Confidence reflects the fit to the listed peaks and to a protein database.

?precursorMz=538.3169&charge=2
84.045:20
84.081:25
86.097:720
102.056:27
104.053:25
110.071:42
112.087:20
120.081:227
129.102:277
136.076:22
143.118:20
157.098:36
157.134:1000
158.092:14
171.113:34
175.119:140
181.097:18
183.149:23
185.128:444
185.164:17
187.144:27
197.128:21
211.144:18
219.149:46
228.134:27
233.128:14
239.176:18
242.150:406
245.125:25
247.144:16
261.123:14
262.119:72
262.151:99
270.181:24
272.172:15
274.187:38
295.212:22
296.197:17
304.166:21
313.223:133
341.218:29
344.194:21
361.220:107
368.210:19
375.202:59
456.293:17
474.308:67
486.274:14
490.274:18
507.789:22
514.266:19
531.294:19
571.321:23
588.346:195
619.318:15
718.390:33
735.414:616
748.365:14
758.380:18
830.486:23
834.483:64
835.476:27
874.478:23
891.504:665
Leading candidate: ALGVFNLVSR (prob. 0.99)
Calculated monoisotopic mass: 1074.6186 Da
Backbone bonds with an ion: 8 of 9
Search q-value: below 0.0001
Protein: Amidase family protein (MXAN_2852, Q1D8G0)
Protein positions: 359-368
Organism: Myxococcus xanthus
Measured neutral mass: 1074.619 Da
Interpreted peaks:
84.045:20 (unassigned)
84.081:25 (unassigned)
86.097:720 (Imm-L/I)
102.056:27 (unassigned)
104.053:25 (unassigned)
110.071:42 (unassigned)
112.087:20 (Imm-R-NH3)
120.081:227 (Imm-F)
129.102:277 (internal-GV-CO)
136.076:22 (unassigned)
143.118:20 (internal-LG-CO)
157.098:36 (internal-GV)
157.134:1000 (a2)
158.092:14 (y1-NH3)
171.113:34 (internal-LG)
175.119:140 (y1)
181.097:18 (unassigned)
183.149:23 (unassigned)
185.128:444 (b2)
185.164:17 (unassigned)
187.144:27 (unassigned)
197.128:21 (unassigned)
211.144:18 (unassigned)
219.149:46 (internal-VF-CO)
228.134:27 (internal-NL)
233.128:14 (unassigned)
239.176:18 (unassigned)
242.150:406 (b3)
245.125:25 (y2-NH3)
247.144:16 (internal-VF)
261.123:14 (unassigned)
262.119:72 (internal-FN)
262.151:99 (y2)
270.181:24 (internal-LGV)
272.172:15 (unassigned)
274.187:38 (unassigned)
295.212:22 (unassigned)
296.197:17 (unassigned)
304.166:21 (internal-GVF)
313.223:133 (a4)
341.218:29 (b4)
344.194:21 (y3-NH3)
361.220:107 (y3)
368.210:19 (y6^2+)
375.202:59 (internal-FNL)
456.293:17 (y4-H2O)
474.308:67 (y4)
486.274:14 (unassigned)
490.274:18 (unassigned)
507.789:22 (unassigned)
514.266:19 (unassigned)
531.294:19 (unassigned)
571.321:23 (y5-NH3)
588.346:195 (y5)
619.318:15 (unassigned)
718.390:33 (y6-NH3)
735.414:616 (y6)
748.365:14 (unassigned)
758.380:18 (unassigned)
830.486:23 (unassigned)
834.483:64 (y7)
835.476:27 (unassigned)
874.478:23 (y8-NH3)
891.504:665 (y8)

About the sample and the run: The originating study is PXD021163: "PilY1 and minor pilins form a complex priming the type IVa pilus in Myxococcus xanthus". The sample was sourced from Myxococcus xanthus DK 1622. The sample: strain: DK1622 derivative. The peptides result from digestion with trypsin. The mass spectrometer was Q Exactive.